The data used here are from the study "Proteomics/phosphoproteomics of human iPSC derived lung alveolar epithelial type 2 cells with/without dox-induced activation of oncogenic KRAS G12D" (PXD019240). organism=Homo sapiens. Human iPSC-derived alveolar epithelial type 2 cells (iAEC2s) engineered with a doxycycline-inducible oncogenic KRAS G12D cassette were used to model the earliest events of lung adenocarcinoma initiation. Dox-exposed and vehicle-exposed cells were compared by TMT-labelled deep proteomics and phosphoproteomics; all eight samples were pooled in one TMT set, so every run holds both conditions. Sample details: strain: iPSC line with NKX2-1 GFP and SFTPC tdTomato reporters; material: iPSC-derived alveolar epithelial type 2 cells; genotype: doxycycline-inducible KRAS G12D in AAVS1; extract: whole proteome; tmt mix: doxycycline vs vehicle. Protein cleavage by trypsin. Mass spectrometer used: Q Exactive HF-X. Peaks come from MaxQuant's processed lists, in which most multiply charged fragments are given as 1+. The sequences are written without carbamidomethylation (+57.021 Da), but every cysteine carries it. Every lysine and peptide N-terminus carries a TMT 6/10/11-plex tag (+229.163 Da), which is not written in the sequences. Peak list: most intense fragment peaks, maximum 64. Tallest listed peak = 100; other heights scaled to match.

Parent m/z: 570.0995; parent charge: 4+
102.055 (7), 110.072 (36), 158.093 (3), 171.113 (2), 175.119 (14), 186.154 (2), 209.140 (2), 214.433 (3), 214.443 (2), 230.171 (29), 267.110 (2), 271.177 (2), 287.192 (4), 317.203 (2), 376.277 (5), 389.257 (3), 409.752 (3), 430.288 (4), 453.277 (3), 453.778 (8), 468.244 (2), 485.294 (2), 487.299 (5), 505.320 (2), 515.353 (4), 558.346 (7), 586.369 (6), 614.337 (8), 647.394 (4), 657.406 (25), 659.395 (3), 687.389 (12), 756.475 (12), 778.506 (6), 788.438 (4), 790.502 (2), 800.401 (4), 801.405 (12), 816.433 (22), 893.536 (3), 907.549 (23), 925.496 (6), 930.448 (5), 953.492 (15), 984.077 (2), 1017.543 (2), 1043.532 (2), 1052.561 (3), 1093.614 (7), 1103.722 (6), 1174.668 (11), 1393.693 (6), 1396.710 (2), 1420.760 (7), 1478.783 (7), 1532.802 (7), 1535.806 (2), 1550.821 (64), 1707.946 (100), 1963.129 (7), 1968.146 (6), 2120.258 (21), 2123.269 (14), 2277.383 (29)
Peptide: CKALQDIQKEK
Posterior probability: 90%
Modifications: only the fixed ones
Elemental formula: C89[13C]16H181N21[15N]4O27S
Theoretical neutral mass: 2276.3698 Da
Precursor error: -0.4 ppm
Explained intensity: 16%
Backbone bonds with an ion: 4 of 10
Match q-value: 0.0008
Stretches of unproven order: C1-A3, L4-D6, I7-K9
Peak labels: {"Imm-E": 102.055, "cleaved tag": 230.171, "y1": 376.277, "b3(2+)": 409.752, "y8(3+)": 487.299, "y2": 505.320, "a3": 790.502, "y5": 1103.722, "b6": 1174.668, "prec": 2277.383}